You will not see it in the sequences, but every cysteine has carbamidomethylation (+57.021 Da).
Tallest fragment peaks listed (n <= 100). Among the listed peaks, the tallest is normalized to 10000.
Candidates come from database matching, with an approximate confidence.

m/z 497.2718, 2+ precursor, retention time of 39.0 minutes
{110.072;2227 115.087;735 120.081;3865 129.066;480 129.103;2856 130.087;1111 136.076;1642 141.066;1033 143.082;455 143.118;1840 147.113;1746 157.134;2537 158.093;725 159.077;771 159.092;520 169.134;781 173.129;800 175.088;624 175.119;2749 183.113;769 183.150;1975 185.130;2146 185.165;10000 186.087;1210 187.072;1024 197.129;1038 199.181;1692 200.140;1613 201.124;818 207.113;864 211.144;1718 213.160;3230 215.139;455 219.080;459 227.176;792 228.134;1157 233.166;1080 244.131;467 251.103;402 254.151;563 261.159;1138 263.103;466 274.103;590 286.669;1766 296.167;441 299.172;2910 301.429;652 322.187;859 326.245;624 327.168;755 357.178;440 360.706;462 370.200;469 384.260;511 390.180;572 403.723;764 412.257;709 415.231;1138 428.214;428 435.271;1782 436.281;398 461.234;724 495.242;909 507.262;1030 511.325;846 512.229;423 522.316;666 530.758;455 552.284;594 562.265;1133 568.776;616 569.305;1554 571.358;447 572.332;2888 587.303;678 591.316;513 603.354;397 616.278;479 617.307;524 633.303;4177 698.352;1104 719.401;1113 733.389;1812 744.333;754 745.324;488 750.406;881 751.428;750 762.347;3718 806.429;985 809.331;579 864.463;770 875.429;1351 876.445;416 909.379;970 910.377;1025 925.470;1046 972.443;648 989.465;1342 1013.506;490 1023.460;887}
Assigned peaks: 175.12: y1 +R, 322.19: y2 +F, 435.27: y3 +I, 244.13: b2 +KD, 158.09: y1-NH3, 733.39: y6-NH3, 120.08: immonium F
Peptide call: KDLDSIFR
How sure: 90%
Alternatives: none close
Theoretical neutral mass: 992.5291 Da
Matched intensity: 10%
Backbone bonds with an ion: 4 of 7
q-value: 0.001
Species: Danio rerio
Residues whose order the peaks leave open: K1-D2, L3-S5

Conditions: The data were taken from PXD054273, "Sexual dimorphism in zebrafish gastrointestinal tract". The sample derives from Danio rerio. Conditions of this sample: material: gastrointestinal tract. Enzymatic digestion was performed using trypsin. The spectra come from Q Exactive HF, and fragmentation was by HCD.